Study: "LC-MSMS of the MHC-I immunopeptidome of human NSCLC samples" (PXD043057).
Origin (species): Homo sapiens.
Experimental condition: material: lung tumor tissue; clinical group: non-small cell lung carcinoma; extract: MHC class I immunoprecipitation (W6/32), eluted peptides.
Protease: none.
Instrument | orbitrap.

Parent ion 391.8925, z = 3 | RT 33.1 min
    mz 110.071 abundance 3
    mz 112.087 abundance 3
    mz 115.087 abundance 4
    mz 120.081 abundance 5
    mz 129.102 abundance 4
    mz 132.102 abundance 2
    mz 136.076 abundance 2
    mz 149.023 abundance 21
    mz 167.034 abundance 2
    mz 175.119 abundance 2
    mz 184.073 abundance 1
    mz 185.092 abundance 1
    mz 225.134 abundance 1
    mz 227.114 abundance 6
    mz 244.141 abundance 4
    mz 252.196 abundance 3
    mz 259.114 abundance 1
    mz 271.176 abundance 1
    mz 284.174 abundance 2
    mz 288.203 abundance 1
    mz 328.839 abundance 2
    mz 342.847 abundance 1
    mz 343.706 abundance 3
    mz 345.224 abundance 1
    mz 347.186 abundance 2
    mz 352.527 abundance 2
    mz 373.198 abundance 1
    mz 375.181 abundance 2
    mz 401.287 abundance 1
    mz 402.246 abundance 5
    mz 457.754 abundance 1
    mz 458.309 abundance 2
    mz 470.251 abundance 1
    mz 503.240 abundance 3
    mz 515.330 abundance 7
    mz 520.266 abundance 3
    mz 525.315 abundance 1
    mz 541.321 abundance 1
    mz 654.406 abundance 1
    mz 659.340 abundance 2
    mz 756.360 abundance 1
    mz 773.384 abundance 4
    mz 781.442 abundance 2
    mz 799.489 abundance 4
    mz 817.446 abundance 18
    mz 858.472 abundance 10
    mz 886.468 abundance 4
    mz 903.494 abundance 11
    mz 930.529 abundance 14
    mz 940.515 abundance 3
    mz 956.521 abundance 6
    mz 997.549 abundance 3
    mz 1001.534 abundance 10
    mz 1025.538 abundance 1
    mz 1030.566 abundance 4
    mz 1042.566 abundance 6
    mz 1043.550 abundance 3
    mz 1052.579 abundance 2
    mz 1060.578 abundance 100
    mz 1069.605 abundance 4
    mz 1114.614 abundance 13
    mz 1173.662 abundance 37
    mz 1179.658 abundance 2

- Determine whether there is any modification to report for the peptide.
  No modification to report.

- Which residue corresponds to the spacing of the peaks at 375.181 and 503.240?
  The gap equals 128.059 and corresponds to glutamine (Q), which has a residue mass of 128.059.

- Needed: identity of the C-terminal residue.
  Leucine or isoleucine, symbol L/I.

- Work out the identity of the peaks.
  132.102 = y1 | 288.203 = y2 | 401.287 = y3 | 458.309 = y4 | 515.330 = y5 | 799.489 = y7 | 930.529 = y8 | 244.141 = b2 | 375.181 = b3 | 503.240 = b4 | 659.340 = b5 | 773.384 = b7 | 886.468 = b8 | 1042.566 = b9 | 271.176 = y2-NH3 | 654.406 = y6-NH3 | 1069.605 = y9-NH3 | 227.114 = b2-NH3 | 756.360 = b7-NH3 | 1025.538 = b9-NH3 | 347.186 = a3 | 858.472 = a8 | 1173.662 = parent | 112.087 = immonium R-NH3

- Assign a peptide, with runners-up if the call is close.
  SRMQRGGLRL - 0.99

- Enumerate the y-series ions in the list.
  y1, y2, y3, y4, y5, y7 and y8.